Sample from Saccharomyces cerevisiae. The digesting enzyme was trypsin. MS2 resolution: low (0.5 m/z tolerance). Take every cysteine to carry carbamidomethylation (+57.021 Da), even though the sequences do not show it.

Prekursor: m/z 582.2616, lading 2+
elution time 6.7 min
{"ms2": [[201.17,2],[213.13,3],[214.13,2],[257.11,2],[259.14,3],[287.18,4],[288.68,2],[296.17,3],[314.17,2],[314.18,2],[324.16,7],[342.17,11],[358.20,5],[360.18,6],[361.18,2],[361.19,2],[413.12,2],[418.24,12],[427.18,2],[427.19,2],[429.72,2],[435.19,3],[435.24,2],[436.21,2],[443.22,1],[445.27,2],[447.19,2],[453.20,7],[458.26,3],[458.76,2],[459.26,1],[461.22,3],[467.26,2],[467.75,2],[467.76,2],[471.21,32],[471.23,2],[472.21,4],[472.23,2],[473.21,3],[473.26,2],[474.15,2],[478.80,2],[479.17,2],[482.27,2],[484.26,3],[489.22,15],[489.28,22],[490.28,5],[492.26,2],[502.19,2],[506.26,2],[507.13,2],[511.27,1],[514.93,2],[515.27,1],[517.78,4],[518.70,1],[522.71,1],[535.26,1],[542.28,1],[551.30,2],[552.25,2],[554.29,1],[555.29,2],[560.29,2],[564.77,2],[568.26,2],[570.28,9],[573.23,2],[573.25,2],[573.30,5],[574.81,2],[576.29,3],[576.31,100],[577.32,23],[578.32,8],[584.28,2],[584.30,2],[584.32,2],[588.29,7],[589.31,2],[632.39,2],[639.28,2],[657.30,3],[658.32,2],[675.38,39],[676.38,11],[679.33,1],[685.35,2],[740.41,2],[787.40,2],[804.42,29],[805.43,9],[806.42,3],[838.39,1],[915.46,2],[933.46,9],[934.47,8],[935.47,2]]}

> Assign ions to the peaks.
418.24 y3 +NER; 576.31 y5 +SA; 675.38 y6 +V; 804.42 y7 +E; 933.46 y8 +E; 517.78 y9++ +T; 360.18 b3 +ETE; 588.29 b5 +EV; 287.18 y2-NH3; 213.13 b2-H2O; 342.17 b3-H2O; 471.21 b4-H2O; 570.28 b5-H2O; 461.22 a4; 489.22 b4 or y4; 573.30 precursor-H2O++; 577.32 y5 M+1; 589.31 b5 M+1; 676.38 y6 M+1; 805.43 y7 M+1

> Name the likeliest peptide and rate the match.
* ETEEVSANER (99%)

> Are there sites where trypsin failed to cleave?
Zero missed sites.

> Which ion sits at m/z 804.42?
m/z 804.42 is identified as y7, representing the last 7 residues (EVSANER), charge 1+.

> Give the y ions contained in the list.
y3, y5, y6, y7, y8 and y9.

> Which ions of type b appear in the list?
b3 and b5.